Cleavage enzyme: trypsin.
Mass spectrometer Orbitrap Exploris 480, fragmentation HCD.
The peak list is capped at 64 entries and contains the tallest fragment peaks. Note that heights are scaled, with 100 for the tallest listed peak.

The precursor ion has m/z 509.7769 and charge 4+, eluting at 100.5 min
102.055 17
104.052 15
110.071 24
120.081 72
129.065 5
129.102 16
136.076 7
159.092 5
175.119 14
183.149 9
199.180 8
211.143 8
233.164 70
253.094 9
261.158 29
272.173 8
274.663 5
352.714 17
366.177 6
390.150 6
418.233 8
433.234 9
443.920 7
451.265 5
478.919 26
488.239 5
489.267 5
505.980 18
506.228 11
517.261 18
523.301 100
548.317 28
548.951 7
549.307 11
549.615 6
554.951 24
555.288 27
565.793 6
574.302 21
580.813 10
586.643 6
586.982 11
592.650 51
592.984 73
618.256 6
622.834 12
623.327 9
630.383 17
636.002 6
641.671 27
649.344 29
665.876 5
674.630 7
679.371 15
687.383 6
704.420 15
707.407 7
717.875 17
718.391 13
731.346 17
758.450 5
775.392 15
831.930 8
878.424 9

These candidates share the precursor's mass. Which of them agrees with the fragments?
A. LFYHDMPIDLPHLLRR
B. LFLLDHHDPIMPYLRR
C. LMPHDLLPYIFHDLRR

B, peptide LFLLDHHDPIMPYLRR.

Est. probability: 0.99
Ions assigned: 104.052 imm(M), 110.071 imm(H), 120.081 imm(F), 136.076 imm(Y), 175.119 y1, 183.149 internal-PI-CO, 211.143 internal-PI, 233.164 a2, 253.094 internal-DH, 261.158 b2, 352.714 y5^2, 366.177 internal-LDH, 390.150 internal-DHH, 418.233 y6^2, 433.234 y10^3, 478.919 y11^3, 489.267 internal-FLLD, 517.261 y12^3, 523.301 y8^2, 554.951 y13^3, 555.288 y13^3 13C, 580.813 y9^2, 592.650 y14^3, 592.984 y14^3 13C, 641.671 y15^3, 649.344 y10^2, 679.371 p^3, 704.420 y5, 717.875 y11^2, 775.392 y12^2, 831.930 y13^2